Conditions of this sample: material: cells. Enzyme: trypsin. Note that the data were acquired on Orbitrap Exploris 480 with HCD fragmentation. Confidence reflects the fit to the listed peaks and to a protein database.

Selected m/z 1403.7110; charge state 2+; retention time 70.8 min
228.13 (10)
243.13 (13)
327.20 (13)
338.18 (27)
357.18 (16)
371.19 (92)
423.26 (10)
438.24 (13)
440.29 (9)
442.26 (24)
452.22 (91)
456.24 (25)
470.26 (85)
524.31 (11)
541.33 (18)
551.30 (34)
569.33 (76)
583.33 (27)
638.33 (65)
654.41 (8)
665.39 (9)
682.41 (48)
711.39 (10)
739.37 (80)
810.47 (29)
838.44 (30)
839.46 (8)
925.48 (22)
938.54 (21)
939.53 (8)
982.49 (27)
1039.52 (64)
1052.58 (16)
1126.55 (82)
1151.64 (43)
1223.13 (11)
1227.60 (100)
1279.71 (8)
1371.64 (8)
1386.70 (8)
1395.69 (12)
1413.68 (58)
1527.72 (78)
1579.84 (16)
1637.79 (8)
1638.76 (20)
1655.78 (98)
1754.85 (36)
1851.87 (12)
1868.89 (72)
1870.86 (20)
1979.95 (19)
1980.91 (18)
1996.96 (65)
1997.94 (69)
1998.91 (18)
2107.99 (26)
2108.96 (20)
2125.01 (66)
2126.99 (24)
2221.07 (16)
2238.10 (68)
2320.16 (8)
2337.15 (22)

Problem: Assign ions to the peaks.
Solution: y2 +YR at 338.18; y3 +N at 452.22; y4 +V at 551.30; y5 +S at 638.33; y6 +T at 739.37; y7 +V at 838.44; y8 +S at 925.48; y9 +G at 982.49; y10 +G at 1039.52; y11 +S at 1126.55; y12 +T at 1227.60; y13 +W at 1413.68; y14 +N at 1527.72; y15 +Q at 1655.78; y16 +V at 1754.85; y17 +N at 1868.89; y18 +Q at 1996.96; y19 +Q at 2125.01; y20 +L at 2238.10; y21 +V at 2337.15; b2 +IE at 243.13; b3 +Q at 371.19; b4 +V at 470.26; b5 +V at 569.33; b6 +L at 682.41; b7 +Q at 810.47; b8 +Q at 938.54; b9 +N at 1052.58; b10 +V at 1151.64; b11 +Q at 1279.71; b13 +NW at 1579.84; y15-H2O at 1637.79; y15-NH3 at 1638.76; y17-NH3 at 1851.87; y18-NH3 at 1979.95; y19-NH3 at 2107.99; y20-NH3 at 2221.07; y21-NH3 at 2320.16; b6-NH3 at 665.39; a4 at 442.26; a5 at 541.33; internal QV at 228.13; internal QVV at 327.20; internal EQV at 357.18; internal QVVL at 440.29; internal EQVV at 456.24

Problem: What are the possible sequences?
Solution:
* IEQVVLQQNVQNWTSGGSVTSVNYR | 99%

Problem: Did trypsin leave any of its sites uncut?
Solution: None were missed.

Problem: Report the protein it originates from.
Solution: Extracellular solute-binding protein, family 5 (Pden_1248, A1B1F9), residues 508 to 532.